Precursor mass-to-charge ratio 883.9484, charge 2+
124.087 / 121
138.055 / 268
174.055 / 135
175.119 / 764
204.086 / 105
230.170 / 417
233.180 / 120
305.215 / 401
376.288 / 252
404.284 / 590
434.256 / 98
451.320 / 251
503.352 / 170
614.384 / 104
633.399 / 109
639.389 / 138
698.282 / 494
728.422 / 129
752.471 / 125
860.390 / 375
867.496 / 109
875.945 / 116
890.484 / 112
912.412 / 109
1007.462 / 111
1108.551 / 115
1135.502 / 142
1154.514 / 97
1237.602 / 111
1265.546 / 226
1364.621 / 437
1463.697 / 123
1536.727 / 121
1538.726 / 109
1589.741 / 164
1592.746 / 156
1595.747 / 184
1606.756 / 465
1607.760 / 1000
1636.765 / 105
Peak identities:
m/z 175.12: y1
m/z 305.22: cleaved tag
m/z 376.29: a1
m/z 404.28: b1
m/z 503.35: b2
m/z 614.38: b3-H2O
m/z 860.39: y6-NH3
m/z 890.48: b5
m/z 1108.55: b6
m/z 1135.50: y8
Ranked matches:
- (+304.21)-VVEEEW(+31.99)QQIDR (confidence 90%)
PTMs: a TMTpro tag on the N-terminus and dioxidation on W6
Molecular formula: C70[13C]7H120N18[15N]2O27
Calculated monoisotopic mass: 1765.8807 Da
Error: +0.9 ppm
Intensity explained: 33%
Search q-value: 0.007
Species: Mus musculus
Order taken from the database: Q7-D10

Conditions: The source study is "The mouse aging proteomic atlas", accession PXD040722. Taxonomy: Mus musculus. Conditions of this sample: strain: C57BL/6J; genotype: wild type; mixed in run: ages 6, 15, 24 and 30 months. Peptides were generated by digestion with trypsin. MS used: Orbitrap Fusion Lumos.